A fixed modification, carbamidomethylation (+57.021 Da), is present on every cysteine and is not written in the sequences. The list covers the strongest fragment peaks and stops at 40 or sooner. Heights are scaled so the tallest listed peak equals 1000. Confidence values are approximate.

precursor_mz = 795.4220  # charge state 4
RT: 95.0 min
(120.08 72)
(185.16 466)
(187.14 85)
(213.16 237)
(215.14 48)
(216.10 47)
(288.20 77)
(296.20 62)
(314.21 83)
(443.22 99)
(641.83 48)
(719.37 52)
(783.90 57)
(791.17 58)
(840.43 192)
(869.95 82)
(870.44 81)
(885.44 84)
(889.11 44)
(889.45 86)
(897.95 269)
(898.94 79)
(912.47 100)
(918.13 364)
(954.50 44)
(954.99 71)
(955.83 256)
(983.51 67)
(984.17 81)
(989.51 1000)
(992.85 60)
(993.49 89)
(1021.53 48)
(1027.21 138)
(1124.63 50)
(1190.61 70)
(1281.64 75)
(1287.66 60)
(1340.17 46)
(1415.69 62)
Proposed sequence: VLTLSERPLDFLDLERPPTTPQNEEIR (firm, 99%)
Modifications: none
Precursor mass error: -2.5 ppm
Bonds covered: 15 of 26
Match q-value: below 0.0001
Source protein: Mitochondrial fission factor (MFF, Q9GZY8)
Residues: 119-145
Organism: Homo sapiens
Peak assignments:
ion	m/z
y25+++	989.51
a2	185.16
y23+++	918.13
y15++	897.95
y24+++	955.83
b2	213.16
y14++	840.43
y26+++	1027.21
y7++	443.22
y22+++ iso1	889.45
int LT-CO	187.14
y7	885.44
b3	314.21
y2	288.20
y11	1281.64
Imm-F	120.08
y16++ iso1	954.99
y20++	1190.61
b3-H2O	296.20
prec-NH3++++	791.17
y13++	783.90
y12++	719.37
b10	1124.63
int LT	215.14
y22+++	889.11
y16++	954.50

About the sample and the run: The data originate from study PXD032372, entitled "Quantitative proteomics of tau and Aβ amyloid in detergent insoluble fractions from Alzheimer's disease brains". Organism: Homo sapiens. Digestion was done with trypsin. The instrument in this experiment was Orbitrap Eclipse; ions were fragmented by HCD.